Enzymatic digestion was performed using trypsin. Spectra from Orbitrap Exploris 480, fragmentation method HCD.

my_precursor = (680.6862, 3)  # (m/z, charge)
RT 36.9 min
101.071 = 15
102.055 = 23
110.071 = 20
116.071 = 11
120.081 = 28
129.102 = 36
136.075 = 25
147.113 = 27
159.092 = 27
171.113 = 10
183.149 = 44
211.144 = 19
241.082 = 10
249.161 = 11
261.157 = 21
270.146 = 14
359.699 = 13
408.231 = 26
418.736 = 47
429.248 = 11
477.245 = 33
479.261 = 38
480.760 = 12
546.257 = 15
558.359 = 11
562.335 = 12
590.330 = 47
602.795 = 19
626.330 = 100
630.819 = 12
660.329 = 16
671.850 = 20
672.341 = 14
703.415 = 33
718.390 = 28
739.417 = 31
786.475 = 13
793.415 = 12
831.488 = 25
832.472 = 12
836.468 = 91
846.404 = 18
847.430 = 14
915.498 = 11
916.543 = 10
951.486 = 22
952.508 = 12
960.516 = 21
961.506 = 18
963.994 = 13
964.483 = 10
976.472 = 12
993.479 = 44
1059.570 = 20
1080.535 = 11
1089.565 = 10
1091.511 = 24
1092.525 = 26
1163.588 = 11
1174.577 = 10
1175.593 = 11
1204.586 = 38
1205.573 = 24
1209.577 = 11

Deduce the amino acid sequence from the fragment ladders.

The precursor, m/z 680.6862 with charge state 3+, has neutral mass 2039.037 Da.

y-ion ladder, read starting at the C-terminus, from H2O plus a proton (19.018):
y1 147.113: +128.095 = K
y2 261.157: +114.044 = N
y3 408.231: +147.074 = F
y4 479.261: +71.030 = A
y5 626.330: +147.069 = F
y6 739.417: +113.087 = L/I
y7 836.468: +97.051 = P
y8 951.486: +115.018 = D
y9 1080.535: +129.049 = E
y10 1209.577: +129.042 = E
Difference between MH+ and the last y ion: 830.47 = a gap, not read here

The b series goes from the N-terminus, and its starting value is a proton (1.007):
b2 211.144: +210.137 = perhaps L/I + P (order unknown)
b4 477.245: +266.101 = perhaps E + H (order unknown)
b5 590.330: +113.085 = L/I
b6 703.415: +113.085 = L/I
b8 960.516: +257.101 = perhaps A + W, or E + Q (order unknown)
b9 1089.565: +129.049 = E
b10 1204.586: +115.021 = D

Between the cleavages of b 703.415 and y 1209.577, by the precursor mass: 128.06 = Q

Putting the steps together: [gap 210.137][gap 266.101]LLQEEDPLFAFNK. This is not a full sequence. Mass does not tell L from I, so L stands for either.

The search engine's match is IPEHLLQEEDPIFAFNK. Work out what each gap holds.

210.137: IP, 210.137 by calculation
266.101: EH, 266.102 by calculation
Whole peptide: calculated 2039.036 Da, measured 2039.037.

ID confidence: 0.99
Peaks accounted for: y5 = 626.33 | y7 = 836.47 | y7 2+ = 418.74 | b5 = 590.33 | a2 = 183.15 | y4 = 479.26 | b10 = 1204.59 | y1-H2O = 129.10 | b4 = 477.25 | b6 = 703.42 | y6 = 739.42 | immonium F = 120.08 | internal-PEHLLQ = 718.39 | y1 = 147.11 | y3 = 408.23 | immonium E = 102.06 | y8 = 951.49 | b8 = 960.52 | y2 = 261.16 | immonium H = 110.07 | b10 2+ = 602.80 | b2 = 211.14 | immonium Q = 101.07 | y16 2+ = 963.99 | b8 2+ = 480.76 | a5 = 562.34 | y10 = 1209.58 | internal-PIFA = 429.25 | y9 = 1080.54 | b9 = 1089.57